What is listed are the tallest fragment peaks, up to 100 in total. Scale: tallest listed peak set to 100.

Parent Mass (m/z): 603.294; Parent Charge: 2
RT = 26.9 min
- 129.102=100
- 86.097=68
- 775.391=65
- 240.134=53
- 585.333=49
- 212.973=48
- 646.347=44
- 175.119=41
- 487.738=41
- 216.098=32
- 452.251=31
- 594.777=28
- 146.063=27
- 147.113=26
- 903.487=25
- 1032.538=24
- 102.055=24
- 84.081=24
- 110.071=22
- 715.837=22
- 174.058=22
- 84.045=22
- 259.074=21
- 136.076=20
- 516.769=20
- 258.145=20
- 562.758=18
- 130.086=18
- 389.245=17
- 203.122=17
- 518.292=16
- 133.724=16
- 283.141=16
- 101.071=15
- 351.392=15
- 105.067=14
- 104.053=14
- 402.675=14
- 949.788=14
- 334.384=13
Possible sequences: {"(+42.01)-MEKEQETLR": "99%"}
Mods: acetylation on the N-terminus
Chemical formula: C49H84N14O19S
Calculated monoisotopic mass: 1204.5758 Da
Backbone bonds with an ion: 7 of 8
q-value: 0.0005
Peak annotations:
84.045	imm E-H2O
84.081	imm K-NH3
86.097	imm L/I
101.071	imm Q
102.055	imm E
104.053	imm M
146.063	a1
174.058	b1
175.119	y1
389.245	y3
452.251	y7²⁺
516.769	y8²⁺
518.292	y4
594.777	prec-NH3²⁺
646.347	y5
775.391	y6
903.487	y7
1032.538	y8

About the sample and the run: The sample was obtained from Bos taurus. Sample details: strain: German Holstein; material: kidney cortex and medulla; medium: total mixed ration, 15% crude protein. Proteolytic enzyme: trypsin. Acquired on Q Exactive HF.